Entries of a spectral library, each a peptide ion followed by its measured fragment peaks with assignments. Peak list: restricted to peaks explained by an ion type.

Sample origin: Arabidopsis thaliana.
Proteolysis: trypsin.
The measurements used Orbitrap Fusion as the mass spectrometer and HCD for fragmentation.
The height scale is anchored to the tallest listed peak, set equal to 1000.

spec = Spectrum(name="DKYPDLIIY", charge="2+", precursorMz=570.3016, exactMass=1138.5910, masses=[84.081, 86.096, 136.076, 182.081, 199.180, 213.087, 226.119, 227.175, 244.129, 295.165, 326.171, 376.150, 407.193, 439.255, 489.234, 619.271, 704.359, 714.345, 732.355, 817.447, 827.428, 828.417, 845.438, 958.521], heights=[29, 1000, 223, 383, 40, 41, 37, 33, 44, 224, 140, 29, 73, 124, 44, 61, 41, 77, 359, 82, 95, 28, 490, 51], ion=["Imm-K-NH3", "Imm-L/I", "Imm-Y", "y_1", "internal LI-CO", "internal PD", "b_2-H2O", "internal LI", "b_2", "y_2", "internal PDL", "internal YPD", "b_3", "internal PDLI", "internal YPDL", "b_5", "a_6", "b_6-H2O", "b_6", "a_7", "b_7-H2O", "b_7-NH3", "b_7", "b_8"])
Est. probability: 99%